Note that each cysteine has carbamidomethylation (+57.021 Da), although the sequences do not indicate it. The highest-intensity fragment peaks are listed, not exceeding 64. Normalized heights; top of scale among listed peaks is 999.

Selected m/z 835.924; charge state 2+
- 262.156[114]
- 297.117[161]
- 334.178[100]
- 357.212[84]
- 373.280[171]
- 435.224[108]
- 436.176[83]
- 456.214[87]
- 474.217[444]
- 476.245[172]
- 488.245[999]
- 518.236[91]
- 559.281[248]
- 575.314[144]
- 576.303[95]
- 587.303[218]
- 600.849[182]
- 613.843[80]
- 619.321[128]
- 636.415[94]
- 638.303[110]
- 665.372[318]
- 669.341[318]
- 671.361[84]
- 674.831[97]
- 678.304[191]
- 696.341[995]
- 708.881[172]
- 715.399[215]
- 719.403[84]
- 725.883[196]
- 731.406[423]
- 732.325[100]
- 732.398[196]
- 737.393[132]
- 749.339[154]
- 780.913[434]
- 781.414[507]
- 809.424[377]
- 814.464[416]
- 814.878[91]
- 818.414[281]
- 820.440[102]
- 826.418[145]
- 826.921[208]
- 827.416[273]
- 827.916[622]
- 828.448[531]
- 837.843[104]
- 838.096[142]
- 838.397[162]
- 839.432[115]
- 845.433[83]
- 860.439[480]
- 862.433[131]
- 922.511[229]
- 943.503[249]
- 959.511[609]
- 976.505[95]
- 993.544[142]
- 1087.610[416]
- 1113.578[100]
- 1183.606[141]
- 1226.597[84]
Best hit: GYLTNEAILHAPESR (confidence 99%)
Mods: none
Calculated mass: 1669.8424 Da
Backbone bonds with an ion: 9 of 14
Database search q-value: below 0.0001
Ions assigned:
- 262.156[114] [unknown]
- 297.117[161] [unknown]
- 334.178[100] [b3]
- 357.212[84] [unknown]
- 373.280[171] [unknown]
- 435.224[108] [b4]
- 436.176[83] [unknown]
- 456.214[87] [unknown]
- 474.217[444] [unknown]
- 476.245[172] [unknown]
- 488.245[999] [y4]
- 518.236[91] [unknown]
- 559.281[248] [y5]
- 575.314[144] [unknown]
- 576.303[95] [unknown]
- 587.303[218] [unknown]
- 600.849[182] [unknown]
- 613.843[80] [unknown]
- 619.321[128] [unknown]
- 636.415[94] [unknown]
- 638.303[110] [unknown]
- 665.372[318] [unknown]
- 669.341[318] [y12²⁺]
- 671.361[84] [unknown]
- 674.831[97] [unknown]
- 678.304[191] [b6]
- 696.341[995] [y6]
- 708.881[172] [unknown]
- 715.399[215] [unknown]
- 719.403[84] [unknown]
- 725.883[196] [y13²⁺]
- 731.406[423] [unknown]
- 732.325[100] [b7-NH3]
- 732.398[196] [unknown]
- 737.393[132] [unknown]
- 749.339[154] [b7]
- 780.913[434] [unknown]
- 781.414[507] [unknown]
- 809.424[377] [y7]
- 814.464[416] [unknown]
- 814.878[91] [unknown]
- 818.414[281] [unknown]
- 820.440[102] [unknown]
- 826.418[145] [unknown]
- 826.921[208] [precursor-H2O²⁺]
- 827.416[273] [precursor-NH3²⁺]
- 827.916[622] [unknown]
- 828.448[531] [unknown]
- 837.843[104] [unknown]
- 838.096[142] [unknown]
- 838.397[162] [unknown]
- 839.432[115] [unknown]
- 845.433[83] [unknown]
- 860.439[480] [unknown]
- 862.433[131] [b8]
- 922.511[229] [y8]
- 943.503[249] [unknown]
- 959.511[609] [unknown]
- 976.505[95] [y9-NH3]
- 993.544[142] [y9]
- 1087.610[416] [unknown]
- 1113.578[100] [unknown]
- 1183.606[141] [b11]
- 1226.597[84] [unknown]

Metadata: Origin (species): Flavobacterium sp. F52. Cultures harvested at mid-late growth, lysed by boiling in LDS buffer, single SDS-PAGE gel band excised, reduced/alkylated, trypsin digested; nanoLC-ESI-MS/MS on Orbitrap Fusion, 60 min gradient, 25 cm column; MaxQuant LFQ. Recorded for this sample: strain: DSM2064 (UW101); material: whole cells; medium: minimal A medium with xyloglucan. The sample was digested using trypsin. Note that the instrument was Orbitrap Fusion.